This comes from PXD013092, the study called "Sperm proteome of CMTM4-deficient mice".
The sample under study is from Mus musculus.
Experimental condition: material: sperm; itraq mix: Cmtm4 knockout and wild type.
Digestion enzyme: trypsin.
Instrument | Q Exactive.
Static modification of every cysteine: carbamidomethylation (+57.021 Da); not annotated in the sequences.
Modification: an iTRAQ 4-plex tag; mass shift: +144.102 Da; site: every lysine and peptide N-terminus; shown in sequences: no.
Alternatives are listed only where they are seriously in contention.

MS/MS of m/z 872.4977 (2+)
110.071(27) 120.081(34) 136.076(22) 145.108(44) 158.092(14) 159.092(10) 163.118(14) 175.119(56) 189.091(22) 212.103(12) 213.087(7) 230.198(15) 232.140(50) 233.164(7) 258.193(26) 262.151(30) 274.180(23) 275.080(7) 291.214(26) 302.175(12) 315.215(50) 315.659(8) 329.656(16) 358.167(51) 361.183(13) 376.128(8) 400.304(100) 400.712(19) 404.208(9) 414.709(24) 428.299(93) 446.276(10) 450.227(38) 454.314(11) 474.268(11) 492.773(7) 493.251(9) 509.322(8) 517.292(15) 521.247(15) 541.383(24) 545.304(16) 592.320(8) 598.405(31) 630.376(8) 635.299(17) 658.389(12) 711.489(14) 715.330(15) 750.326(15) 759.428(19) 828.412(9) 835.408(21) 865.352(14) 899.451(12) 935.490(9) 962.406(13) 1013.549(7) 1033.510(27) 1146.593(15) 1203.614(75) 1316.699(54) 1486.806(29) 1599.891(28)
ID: LGILGLCNTLAIEGR
Certainty: near certain, 99%
Chemical formula: C73[13C]3H134N21[15N]O22S | Intensity explained: 54% | Backbone bonds with an ion: 12 of 14 | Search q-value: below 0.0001
What each peak is: y(1) at 175.12; y(2) at 232.14; y(3) at 361.18; y(4) at 474.27; y(5) at 545.30; y(6) at 658.39; y(9) at 1033.51; y(10) at 1146.59; y(11) at 1203.61; y(12) at 1316.70; y(14) at 1486.81; b(1) at 258.19; b(2) at 315.22; b(3) at 428.30; b(4) at 541.38; b(5) at 598.41; b(6) at 711.49; y(1)-17 at 158.09; a(1) at 230.20; a(3) at 400.30; int. CN at 275.08; int. CNT at 376.13; tag ion at 145.11